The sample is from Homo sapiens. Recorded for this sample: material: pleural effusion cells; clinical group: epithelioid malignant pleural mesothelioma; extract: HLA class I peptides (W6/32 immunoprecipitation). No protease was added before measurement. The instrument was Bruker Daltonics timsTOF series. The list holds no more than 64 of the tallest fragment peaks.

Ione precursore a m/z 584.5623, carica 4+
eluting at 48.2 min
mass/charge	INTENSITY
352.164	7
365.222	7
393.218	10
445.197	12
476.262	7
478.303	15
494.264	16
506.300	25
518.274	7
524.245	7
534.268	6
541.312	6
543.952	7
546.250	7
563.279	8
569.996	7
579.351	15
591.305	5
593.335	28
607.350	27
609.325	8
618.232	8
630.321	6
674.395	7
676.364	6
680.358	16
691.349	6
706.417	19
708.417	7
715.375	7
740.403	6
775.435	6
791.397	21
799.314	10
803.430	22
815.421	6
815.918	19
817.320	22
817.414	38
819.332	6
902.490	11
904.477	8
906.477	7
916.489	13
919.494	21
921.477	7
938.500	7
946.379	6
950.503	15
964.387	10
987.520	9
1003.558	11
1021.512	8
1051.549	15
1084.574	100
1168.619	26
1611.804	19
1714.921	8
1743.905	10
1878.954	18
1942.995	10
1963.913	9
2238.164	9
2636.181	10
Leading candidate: VTLAAHLPAEFTPAVHASLDKF
Confidence: very likely
Modifications: none
Elemental formula: C109H167N27O30
Monoisotopic mass: 2334.2372 Da
Precursor mass error: -7.3 ppm
Matched intensity: 43%
Backbone bonds with an ion: 10 of 21
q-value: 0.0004
From protein: Hemoglobin subunit alpha (HBA1, P69905)
Location: 108-129
Taxon: Homo sapiens
Order not shown by the fragments: V1-H6, P8-E10, F11-T12, S18-D20, K21-F22
What each peak is: 609.33: y5, 680.36: y6, 817.41: y7, 916.49: y8, 987.52: y9, 494.26: y9++, 1084.57: y10, 815.42: y15++, 543.95: y15+++, 593.34: b6, 706.42: b7, 1003.56: b10, 1021.51: b20++, 591.31: y5-H2O, 534.27: y10-NH3++, 1168.62: y11-NH3, 1611.80: y15-H2O, 393.22: int. LAAH, 476.26: int. PAVHA, 546.25: int. PAEFT